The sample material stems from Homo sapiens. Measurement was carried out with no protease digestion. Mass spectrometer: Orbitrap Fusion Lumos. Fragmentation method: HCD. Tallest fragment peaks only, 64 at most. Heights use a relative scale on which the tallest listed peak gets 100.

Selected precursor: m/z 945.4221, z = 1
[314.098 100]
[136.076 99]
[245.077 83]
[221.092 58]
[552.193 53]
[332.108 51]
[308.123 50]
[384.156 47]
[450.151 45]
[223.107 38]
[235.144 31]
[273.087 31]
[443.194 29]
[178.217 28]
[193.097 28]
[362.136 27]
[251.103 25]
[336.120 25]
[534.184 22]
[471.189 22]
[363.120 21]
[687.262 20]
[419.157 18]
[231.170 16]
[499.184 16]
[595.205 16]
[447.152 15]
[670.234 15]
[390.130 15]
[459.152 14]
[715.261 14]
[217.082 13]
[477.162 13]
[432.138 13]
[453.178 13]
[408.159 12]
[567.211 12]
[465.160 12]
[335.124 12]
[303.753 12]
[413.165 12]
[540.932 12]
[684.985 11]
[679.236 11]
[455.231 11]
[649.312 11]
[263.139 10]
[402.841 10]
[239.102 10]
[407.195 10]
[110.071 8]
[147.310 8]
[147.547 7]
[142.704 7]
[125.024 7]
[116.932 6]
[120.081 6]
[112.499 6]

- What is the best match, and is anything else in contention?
  DESYGYVL
Reliability: 99%
Competing matches: none

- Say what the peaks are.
  y(2)+: 231.170
b(2)+: 245.077
b(3)+: 332.108
b(5)+: 552.193
b(6)+: 715.261
b(4)-H2O+: 477.162
b(5)-H2O+: 534.184
a(2)+: 217.082
a(6)+: 687.262
internal SYG: 308.123
internal YGY: 384.156
internal SYGY: 471.189
Y immonium: 136.076

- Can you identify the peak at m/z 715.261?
  Ion b(6)+ is the peak at m/z 715.261: the first 6 residues (DESYGY), charge 1+.

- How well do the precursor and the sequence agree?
  +2.2 ppm, based on a calculated m/z of 945.4200.

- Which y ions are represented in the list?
  y2.

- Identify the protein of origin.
  Exosome complex component 10 (EXOSC10, Q01780), residues 525 to 532.